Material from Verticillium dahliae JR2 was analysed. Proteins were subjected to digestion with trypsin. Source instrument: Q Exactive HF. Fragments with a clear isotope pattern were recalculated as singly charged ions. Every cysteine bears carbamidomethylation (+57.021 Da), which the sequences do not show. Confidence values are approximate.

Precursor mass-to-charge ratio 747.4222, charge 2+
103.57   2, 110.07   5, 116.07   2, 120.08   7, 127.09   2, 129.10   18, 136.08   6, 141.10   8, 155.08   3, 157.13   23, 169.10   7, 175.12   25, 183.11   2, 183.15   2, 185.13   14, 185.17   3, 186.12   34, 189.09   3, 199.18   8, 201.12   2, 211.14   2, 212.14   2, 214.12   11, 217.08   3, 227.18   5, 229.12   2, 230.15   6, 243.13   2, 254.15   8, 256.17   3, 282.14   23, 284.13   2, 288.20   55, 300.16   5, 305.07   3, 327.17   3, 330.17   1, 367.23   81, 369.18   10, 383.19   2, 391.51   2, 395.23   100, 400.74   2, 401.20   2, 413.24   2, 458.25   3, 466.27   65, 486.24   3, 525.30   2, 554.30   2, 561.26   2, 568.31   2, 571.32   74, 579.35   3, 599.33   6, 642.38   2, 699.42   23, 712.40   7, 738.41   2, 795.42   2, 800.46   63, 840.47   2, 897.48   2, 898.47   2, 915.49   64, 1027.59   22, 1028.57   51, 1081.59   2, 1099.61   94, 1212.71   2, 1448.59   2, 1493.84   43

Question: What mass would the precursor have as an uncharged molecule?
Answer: Neutral mass = 2 × (m/z − 1.00728) = 1492.830 Da.

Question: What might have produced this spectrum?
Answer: (pyro)-QVAIALDTKGPEIR
Posterior probability: 0.99
Competing matches: none found

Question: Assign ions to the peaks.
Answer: internal GP-CO (127.09) | internal GP (155.08) | internal AI-CO (157.13) | y1 (175.12) | a2 (183.11) | internal AI (185.13) | internal KG (186.12) | internal DT-CO (189.09) | internal LD-CO (201.12) | internal TK-H2O (212.14) | internal DT (217.08) | internal LD (229.12) | internal TK (230.15) | internal EI (243.13) | a3 (254.15) | internal AIA (256.17) | b3 (282.14) | y2 (288.20) | internal ALD (300.16) | internal LDT (330.17) | a4 (367.23) | b4 (395.23) | y7^2 (400.74) | internal ALDT (401.20) | internal IALD (413.24) | y8^2 (458.25) | b5 (466.27) | y5-NH3 (554.30) | y5 (571.32) | b6 (579.35) | y6 (699.42) | prec-H2O^2 (738.41) | b8 (795.42) | y7 (800.46) | y8-H2O (897.48) | y8-NH3 (898.47) | y8 (915.49) | y9 (1028.57) | y10-H2O (1081.59) | y10 (1099.61) | prec (1493.84)

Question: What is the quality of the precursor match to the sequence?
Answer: Compared with the calculated m/z (747.4197), the error amounts to +3.3 ppm.